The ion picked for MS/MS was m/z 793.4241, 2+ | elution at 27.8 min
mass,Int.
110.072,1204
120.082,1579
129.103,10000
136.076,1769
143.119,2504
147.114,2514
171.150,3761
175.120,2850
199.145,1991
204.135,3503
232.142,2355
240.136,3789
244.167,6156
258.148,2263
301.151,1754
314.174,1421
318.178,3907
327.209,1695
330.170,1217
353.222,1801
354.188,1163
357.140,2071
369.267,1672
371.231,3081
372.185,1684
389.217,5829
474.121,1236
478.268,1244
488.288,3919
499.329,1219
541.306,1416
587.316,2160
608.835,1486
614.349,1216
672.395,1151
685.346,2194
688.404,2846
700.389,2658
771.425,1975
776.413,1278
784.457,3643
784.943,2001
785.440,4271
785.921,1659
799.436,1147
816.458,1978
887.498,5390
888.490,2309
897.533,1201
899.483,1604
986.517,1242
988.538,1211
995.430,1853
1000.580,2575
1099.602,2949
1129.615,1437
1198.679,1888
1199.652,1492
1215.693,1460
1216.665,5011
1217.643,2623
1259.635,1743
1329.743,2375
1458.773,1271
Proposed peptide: VVQC[+57.0215]SDLGLDK[+27.9949]VPK
Confidence: good, 85%
PTMs: carbamidomethylation on C4 and formylation on K11
Calculated monoisotopic mass: 1584.8181 Da
Error: +9.8 ppm
Source protein: Decorin (DCN, P07585)
Protein positions: 64-77
Neutral mass: 1584.834 Da
Residues the ladder does not order: S5-D6, G8-L9, K11-V12
Annotation: 129.103 = y1-18; 244.167 = y2; 171.150 = a2; 784.457 = y7; 1099.602 = y10; 147.114 = y1; 685.346 = y12-18^2; 199.145 = b2; 353.222 = int. K[+27.9949]VP; 1259.635 = y11; 327.209 = b3; 541.306 = y10-18^2; 499.329 = y4; 614.349 = y5; 897.533 = y8

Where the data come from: The sample was prepared from Homo sapiens. Conditions of this sample: material: kidney biopsy, formalin-fixed paraffin-embedded; clinical group: focal segmental glomerulosclerosis (children). Cleaved with trypsin. Fragmentation: HCD; instrument: Q Exactive HF.